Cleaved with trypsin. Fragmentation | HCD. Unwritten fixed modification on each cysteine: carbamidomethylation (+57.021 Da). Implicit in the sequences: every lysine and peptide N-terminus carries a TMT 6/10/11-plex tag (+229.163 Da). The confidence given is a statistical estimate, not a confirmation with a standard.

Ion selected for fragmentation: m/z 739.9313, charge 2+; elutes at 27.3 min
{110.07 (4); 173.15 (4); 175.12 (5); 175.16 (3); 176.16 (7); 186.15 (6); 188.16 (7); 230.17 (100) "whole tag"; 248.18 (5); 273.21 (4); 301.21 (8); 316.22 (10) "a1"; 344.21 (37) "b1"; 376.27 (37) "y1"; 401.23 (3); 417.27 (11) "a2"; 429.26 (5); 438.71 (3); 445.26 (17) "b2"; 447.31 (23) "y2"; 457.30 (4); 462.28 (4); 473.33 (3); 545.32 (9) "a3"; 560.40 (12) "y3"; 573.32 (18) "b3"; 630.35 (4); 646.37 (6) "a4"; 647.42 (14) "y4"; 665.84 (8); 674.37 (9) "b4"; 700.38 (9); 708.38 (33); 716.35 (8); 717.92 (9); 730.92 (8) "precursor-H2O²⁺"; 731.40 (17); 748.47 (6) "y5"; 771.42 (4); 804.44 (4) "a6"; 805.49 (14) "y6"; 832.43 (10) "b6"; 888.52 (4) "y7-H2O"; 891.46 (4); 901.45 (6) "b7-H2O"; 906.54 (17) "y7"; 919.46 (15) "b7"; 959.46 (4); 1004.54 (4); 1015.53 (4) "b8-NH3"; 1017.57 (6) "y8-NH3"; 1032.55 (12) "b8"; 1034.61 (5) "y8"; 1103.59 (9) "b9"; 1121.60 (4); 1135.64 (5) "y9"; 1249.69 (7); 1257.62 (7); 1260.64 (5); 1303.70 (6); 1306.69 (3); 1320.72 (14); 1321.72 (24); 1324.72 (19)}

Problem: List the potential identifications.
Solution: NTQTGTSLAK - 0.99